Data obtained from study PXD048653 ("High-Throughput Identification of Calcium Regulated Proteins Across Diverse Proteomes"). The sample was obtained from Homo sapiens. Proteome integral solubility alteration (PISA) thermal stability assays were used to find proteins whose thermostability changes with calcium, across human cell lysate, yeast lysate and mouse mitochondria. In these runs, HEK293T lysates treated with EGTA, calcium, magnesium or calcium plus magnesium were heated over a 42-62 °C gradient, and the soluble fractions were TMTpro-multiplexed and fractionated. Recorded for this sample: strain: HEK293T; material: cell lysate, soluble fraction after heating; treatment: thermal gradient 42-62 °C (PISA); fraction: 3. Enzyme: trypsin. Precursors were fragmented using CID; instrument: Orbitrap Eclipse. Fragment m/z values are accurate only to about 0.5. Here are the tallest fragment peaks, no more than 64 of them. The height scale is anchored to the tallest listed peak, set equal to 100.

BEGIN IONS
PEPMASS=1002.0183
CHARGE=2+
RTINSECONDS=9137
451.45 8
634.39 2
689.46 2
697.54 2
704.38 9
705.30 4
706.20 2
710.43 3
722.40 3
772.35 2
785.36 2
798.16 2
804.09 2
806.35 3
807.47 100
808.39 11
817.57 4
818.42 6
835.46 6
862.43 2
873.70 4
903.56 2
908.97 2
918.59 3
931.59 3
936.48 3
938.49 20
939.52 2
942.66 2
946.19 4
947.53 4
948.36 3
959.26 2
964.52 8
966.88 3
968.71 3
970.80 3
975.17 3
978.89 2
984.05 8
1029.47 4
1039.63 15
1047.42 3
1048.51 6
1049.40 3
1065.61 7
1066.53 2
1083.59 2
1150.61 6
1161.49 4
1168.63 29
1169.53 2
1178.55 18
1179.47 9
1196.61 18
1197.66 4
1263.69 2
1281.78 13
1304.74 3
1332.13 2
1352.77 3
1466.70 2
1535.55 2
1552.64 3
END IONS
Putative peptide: EFLFNAIETMPC[Carbamidomethyl]VK[TMTpro] [confident, 99%]
Modified residues: carbamidomethylation on C12 and a TMTpro tag on K14 | Elemental formula: C85[13C]7H144N18[15N]2O25S2 | Calculated mass: 2002.0228 Da | Precursor mass error: -0.4 ppm | Bond coverage: 8 of 13 | From protein: Ribonucleoside-diphosphate reductase subunit M2 (RRM2, P31350) | Order taken from the database: E1-N5, C12-V13
Peaks accounted for: 807.47 is y4 | 1168.63 is y7 | 938.49 is y5 | 1196.61 is b10 | 1178.55 is b10-H2O | 1039.63 is y6 | 1281.78 is y8 | 808.39 is y4 13C | 704.38 is b6-H2O | 1179.47 is b10-H2O 13C | 964.52 is b8 | 451.45 is y1 | 1065.61 is b9 | 835.46 is b7 | 818.42 is b7-NH3 | 1048.51 is b9-NH3 | 1150.61 is y7-H2O | 947.53 is b8-NH3 | 1197.66 is b10 13C | 817.57 is b7-H2O | 1352.77 is y9 | 936.48 is a8 | 948.36 is b8-NH3 13C | 1552.64 is b13 | 710.43 is y3 | 722.40 is b6 | 1049.40 is b9-NH3 13C | 1066.53 is b9 13C | 939.52 is y5 13C | 1169.53 is y7 13C | 634.39 is b5-NH3 | 1263.69 is y8-H2O